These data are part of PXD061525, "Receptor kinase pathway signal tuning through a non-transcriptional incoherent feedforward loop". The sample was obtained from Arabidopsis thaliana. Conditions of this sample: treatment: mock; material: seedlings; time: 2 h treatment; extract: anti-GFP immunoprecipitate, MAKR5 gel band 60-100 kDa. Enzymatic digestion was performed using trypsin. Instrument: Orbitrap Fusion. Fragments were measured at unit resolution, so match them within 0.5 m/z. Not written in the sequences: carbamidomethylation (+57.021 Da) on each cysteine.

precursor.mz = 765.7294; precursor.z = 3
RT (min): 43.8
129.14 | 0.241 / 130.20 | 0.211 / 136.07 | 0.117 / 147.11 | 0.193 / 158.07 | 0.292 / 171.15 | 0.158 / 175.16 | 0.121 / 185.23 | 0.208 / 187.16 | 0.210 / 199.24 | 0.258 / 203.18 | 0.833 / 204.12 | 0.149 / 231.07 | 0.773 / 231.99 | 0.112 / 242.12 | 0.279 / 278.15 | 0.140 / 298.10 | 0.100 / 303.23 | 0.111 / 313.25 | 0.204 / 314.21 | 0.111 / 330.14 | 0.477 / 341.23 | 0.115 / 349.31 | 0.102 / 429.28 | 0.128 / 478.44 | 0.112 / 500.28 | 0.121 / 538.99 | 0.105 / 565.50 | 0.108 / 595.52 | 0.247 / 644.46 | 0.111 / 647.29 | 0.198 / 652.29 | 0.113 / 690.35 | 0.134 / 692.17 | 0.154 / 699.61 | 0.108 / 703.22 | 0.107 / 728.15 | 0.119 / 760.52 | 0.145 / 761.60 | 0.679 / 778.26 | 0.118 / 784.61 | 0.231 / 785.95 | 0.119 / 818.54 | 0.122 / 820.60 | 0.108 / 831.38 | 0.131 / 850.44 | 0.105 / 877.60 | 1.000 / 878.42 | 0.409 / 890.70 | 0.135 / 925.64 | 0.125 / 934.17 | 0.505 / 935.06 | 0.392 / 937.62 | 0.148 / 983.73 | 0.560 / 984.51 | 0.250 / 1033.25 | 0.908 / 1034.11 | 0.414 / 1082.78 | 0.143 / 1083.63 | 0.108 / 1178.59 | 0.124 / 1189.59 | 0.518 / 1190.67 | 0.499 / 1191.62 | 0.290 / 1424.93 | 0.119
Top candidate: MVVVLGELGGRDEYSLVEAMK (confident)
Mods: none
Molecular formula: C100H167N25O32S2
Mass error: +0.6 ppm
Cleavages seen: 12 of 20
Observed mass: 2294.166 Da
Residues whose order the peaks leave open: G6-E7, G10-S15, L16-E18
Ion assignments:
| m/z | ion |
|---|---|
| 129.14 | y1-H2O |
| 136.07 | imm(Y) |
| 147.11 | y1 |
| 175.16 | y3^2+ |
| 203.18 | a2 |
| 231.07 | b2 |
| 278.15 | y2 |
| 330.14 | b3 |
| 349.31 | y3 |
| 429.28 | b4 |
| 478.44 | b10^2+ or y4 |
| 690.35 | y6 |
| 699.61 | y12^2+ |
| 728.15 | y13^2+ |
| 784.61 | y14^2+ |
| 877.60 | y16^2+ |
| 934.17 | y17^2+ |
| 983.73 | y18^2+ |
| 1033.25 | y19^2+ |
| 1082.78 | y20^2+ |